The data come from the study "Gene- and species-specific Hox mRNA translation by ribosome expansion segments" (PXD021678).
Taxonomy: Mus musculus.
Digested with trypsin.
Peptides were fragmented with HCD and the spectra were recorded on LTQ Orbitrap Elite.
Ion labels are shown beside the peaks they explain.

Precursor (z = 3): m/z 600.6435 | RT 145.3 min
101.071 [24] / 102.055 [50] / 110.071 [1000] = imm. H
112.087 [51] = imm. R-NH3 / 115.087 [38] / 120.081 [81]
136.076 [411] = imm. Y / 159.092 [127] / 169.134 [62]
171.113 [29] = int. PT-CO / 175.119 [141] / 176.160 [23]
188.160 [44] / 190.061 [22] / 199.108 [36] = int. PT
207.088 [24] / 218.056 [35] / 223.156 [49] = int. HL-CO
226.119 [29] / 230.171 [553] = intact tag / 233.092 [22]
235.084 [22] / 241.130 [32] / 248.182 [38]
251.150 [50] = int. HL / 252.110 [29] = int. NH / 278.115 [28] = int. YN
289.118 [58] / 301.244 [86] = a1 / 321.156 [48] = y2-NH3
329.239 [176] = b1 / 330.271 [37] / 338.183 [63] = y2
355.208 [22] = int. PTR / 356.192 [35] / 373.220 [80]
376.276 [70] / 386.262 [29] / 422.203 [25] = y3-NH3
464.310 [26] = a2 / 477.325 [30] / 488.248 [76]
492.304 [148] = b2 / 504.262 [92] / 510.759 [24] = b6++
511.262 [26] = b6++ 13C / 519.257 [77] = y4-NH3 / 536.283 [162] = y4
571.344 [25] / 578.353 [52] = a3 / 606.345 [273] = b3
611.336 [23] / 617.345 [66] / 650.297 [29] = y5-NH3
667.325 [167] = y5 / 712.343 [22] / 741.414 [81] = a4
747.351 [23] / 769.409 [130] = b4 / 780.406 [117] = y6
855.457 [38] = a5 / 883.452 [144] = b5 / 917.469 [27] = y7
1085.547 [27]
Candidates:
#1 (+229.16)-VYNYNHLMPTRY (99%)
Modifications: a TMT 6/10/11-plex tag on the N-terminus
Elemental formula: C80[13C]4H123N20[15N]O21S
Calculated monoisotopic mass: 1798.9028 Da
Mass error: +3.3 ppm
Intensity explained: 73%
Cleavages seen: 9 of 11
Organism: Mus musculus
Peptide ends: one end was not made by the enzyme
Residues whose order the peaks leave open: P9-T10, R11-Y12